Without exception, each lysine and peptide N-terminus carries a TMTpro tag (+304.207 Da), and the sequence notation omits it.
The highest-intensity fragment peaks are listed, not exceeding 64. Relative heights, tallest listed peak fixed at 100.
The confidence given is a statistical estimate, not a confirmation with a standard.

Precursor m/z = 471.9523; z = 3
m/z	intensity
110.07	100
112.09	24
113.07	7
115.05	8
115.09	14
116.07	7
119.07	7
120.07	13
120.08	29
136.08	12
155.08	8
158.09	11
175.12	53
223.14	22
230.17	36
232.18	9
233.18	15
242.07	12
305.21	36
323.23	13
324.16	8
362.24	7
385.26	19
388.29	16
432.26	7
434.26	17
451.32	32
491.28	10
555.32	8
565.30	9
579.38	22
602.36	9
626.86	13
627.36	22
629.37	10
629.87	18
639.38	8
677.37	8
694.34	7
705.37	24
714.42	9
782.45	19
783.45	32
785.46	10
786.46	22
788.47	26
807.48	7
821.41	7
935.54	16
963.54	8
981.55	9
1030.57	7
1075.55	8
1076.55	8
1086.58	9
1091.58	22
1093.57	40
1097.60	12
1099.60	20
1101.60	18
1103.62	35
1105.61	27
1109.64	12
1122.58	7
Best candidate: RTGCIGAK, 0.90
Modifications: only the fixed ones
Molecular formula: C48[13C]14H110N14[15N]4O16S
Mass error: -4.8 ppm
Cleavages seen: 2 of 7
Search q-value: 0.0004
Species: Homo sapiens
Precursor neutral mass: 1412.835 Da
Peak assignments: y1 451.32; y3 579.38; b7 963.54; y7-H2O 935.54; b3-NH3 602.36; b4-NH3 705.37; immonium R-NH3 112.09; tag ion 305.21

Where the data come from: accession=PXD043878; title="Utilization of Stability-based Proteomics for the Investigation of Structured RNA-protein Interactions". The sample was taken from Homo sapiens. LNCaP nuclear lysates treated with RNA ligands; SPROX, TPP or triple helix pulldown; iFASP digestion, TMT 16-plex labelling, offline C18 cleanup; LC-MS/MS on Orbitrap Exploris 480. Sample details: strain: LNCaP; material: nuclear lysate. Digestion: trypsin. Fragment spectra were generated by HCD and measured on Orbitrap Exploris 480.